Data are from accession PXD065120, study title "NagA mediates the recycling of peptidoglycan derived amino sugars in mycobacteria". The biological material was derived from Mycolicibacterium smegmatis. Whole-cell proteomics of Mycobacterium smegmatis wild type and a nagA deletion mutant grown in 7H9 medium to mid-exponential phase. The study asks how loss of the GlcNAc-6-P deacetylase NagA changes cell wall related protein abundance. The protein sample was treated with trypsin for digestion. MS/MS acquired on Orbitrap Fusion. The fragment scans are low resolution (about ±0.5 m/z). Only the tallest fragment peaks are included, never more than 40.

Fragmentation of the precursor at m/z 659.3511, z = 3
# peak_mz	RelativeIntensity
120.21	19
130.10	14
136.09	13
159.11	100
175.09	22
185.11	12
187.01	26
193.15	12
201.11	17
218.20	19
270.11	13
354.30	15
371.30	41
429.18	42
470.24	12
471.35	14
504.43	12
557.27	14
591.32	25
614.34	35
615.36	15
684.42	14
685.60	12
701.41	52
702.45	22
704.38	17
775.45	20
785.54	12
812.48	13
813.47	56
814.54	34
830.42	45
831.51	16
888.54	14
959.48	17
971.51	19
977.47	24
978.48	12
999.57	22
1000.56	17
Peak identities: {"175.09": "y1 +R", "371.30": "y3 +PV", "470.24": "y4 +V", "557.27": "y5 +S", "614.34": "y6 +G", "701.41": "y7 +S", "830.42": "y8 +E", "977.47": "y9 +F", "270.11": "b2 +LR", "136.09": "b2 2+", "684.42": "b6", "813.47": "b7 +E", "999.57": "b8 +W", "354.30": "y3-NH3", "959.48": "y9-H2O", "120.21": "imm. F", "159.11": "imm. W", "615.36": "y6 13C", "702.45": "y7 13C", "814.54": "b7 13C", "831.51": "y8 13C", "978.48": "y9 13C", "1000.56": "b8 13C"}
Ranking:
  LRPFVAEWFESGSVPVR - 99%
PTMs: none
Calculated mass: 1975.0316 Da
Intensity explained: 68%
Bond coverage: 11 of 16
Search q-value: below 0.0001
Source protein: Glutaryl-CoA dehydrogenase (MSMEG_5267, A0R2X4)
Protein positions: 42-58
Protein's organism: Mycolicibacterium smegmatis
Measured neutral mass: 1975.031 Da
Order taken from the database: L1-R2, P3-A6, P15-V16